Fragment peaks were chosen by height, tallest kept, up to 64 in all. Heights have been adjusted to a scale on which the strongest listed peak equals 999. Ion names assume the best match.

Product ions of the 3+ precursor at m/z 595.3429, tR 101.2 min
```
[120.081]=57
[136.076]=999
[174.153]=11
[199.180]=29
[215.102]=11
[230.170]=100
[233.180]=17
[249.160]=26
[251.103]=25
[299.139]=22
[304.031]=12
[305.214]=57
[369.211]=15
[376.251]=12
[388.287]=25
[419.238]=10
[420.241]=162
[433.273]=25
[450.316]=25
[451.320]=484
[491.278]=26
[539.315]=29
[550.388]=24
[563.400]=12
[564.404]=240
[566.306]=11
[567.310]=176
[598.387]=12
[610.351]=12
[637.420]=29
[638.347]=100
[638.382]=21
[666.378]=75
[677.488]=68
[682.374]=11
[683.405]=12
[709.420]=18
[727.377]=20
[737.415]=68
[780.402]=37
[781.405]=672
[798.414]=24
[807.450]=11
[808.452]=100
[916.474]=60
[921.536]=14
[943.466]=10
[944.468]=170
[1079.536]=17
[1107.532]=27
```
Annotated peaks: 451.320 y1 | 564.404 y2 | 677.488 y3 | 420.241 b1 | 567.310 b2 | 666.378 b3 | 781.405 b4 | 944.468 b5 | 1107.532 b6 | 539.315 a2 | 638.382 a3 | 916.474 a5 | 1079.536 a6 | 215.102 VD internal | 120.081 F immonium | 136.076 Y immonium | 305.214 intact tag
Match: (tmtpro)-DFVDYYLIK(tmtpro) 99%
PTMs: a TMTpro tag on the N-terminus and a TMTpro tag on K9
Theoretical neutral mass: 1783.0053 Da
Intensity explained: 79%
Bonds covered: 8 of 8
Observed mass: 1783.007 Da
Apparently also in the isolation window: (tmtpro)-DAFVAIVQSVK(tmtpro), 3+, precursor 595.70. Ions: 491.278 b2 | 550.388 y2 | 637.420 y3 | 638.347 b3 | 737.415 b4 | 808.452 b5 | 921.536 b6

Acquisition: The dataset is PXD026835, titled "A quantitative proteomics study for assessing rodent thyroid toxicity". The specimen is from Rattus norvegicus. Conditions of this sample: strain: Wistar (RjHan:WI), male; material: liver; fraction: 1. Digestion: trypsin. Fragmentation: HCD; instrument: Q Exactive HF.